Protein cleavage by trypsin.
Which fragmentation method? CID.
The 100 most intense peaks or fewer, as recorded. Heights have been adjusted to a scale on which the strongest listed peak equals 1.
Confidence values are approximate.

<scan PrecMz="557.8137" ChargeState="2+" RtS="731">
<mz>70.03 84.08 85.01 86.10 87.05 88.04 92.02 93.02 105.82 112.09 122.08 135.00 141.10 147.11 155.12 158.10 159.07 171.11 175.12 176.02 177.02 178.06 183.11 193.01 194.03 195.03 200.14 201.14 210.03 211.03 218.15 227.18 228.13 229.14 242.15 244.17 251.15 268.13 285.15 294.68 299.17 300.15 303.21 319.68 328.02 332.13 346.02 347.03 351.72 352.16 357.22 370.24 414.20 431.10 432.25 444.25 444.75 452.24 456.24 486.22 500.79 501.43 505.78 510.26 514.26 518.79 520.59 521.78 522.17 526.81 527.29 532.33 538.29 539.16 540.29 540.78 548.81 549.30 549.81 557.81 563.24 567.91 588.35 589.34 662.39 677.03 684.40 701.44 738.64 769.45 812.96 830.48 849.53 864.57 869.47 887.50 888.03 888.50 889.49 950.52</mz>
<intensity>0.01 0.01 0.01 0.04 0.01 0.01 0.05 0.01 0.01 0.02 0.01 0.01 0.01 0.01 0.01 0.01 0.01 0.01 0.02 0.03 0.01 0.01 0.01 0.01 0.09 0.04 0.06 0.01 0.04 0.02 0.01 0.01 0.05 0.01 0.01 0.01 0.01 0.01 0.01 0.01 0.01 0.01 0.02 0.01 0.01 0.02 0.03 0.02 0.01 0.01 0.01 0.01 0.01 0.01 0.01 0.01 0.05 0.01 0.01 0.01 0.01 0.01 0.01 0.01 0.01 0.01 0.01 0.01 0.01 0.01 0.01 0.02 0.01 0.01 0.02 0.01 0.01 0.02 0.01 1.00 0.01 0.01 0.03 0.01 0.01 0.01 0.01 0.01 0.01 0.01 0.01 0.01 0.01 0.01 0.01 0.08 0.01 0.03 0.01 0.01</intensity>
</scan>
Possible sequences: {"NIGELGVEKR": 0.99}
Molecular formula: C47H83N15O16; Theoretical neutral mass: 1113.6142 Da; Explained intensity: 65%; Bonds covered: 8 of 9; Order not fixed by the main ion series: G6-V7
Fragment matches: 86.10 (imm L/I); 87.05 (a(1)); 175.12 (y(1)); 200.14 (a(2)); 201.14 (a(2) 13C); 228.13 (b(2)); 229.14 (b(2) 13C); 268.13 (b(3)-NH3); 285.15 (b(3)); 294.68 (y(5)++); 300.15 (int(IGE)); 303.21 (y(2)); 414.20 (b(4)); 432.25 (y(3)); 444.25 (y(8)++); 500.79 (y(9)++); 510.26 (b(5)-NH3); 527.29 (b(5)); 548.81 (precursor-H2O++); 549.30 (precursor-NH3++); 549.81 (precursor-NH3++ 13C); 557.81 (precursor++); 588.35 (y(5)); 684.40 (y(6)-NH3); 701.44 (y(6)); 830.48 (y(7)); 869.47 (y(8)-H2O); 887.50 (y(8)); 888.50 (y(8) 13C); 889.49 (y(8) 13C2)